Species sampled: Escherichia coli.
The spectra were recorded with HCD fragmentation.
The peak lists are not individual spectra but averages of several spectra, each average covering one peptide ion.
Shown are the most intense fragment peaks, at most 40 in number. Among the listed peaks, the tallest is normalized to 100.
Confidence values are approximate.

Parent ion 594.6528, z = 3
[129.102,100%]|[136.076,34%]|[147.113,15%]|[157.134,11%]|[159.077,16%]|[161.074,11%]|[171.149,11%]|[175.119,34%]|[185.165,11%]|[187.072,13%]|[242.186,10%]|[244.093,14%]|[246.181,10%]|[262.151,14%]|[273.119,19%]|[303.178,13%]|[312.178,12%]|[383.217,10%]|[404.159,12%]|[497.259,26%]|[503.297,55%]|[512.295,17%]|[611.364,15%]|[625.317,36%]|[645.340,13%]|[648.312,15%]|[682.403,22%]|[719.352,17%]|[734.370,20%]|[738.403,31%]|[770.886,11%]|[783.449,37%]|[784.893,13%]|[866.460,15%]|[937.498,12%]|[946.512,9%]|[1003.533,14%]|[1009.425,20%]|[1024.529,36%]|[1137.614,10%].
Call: LKSGQMISAQLQNAHR
Probability correct: 0.99
PTMs: none | Theoretical neutral mass: 1780.9366 Da | Share of listed intensity explained: 35% | Bonds covered: 11 of 15 | Source protein: Putrescine transport ATP-binding protein PotG (potG, P31134) | Residues: 336-351 | Organism: Escherichia coli
Ion assignments: y1 at 175.119, y2 at 312.178, y3 at 383.217, y4 at 497.259, y5 at 625.317, y6 at 738.403, y7 at 866.460, y8 at 937.498, y9 at 1024.529, y10 at 1137.614, y14 2+ at 770.886, b2 at 242.186, b6 at 645.340, internal-SGQ at 273.119, internal-SGQM at 404.159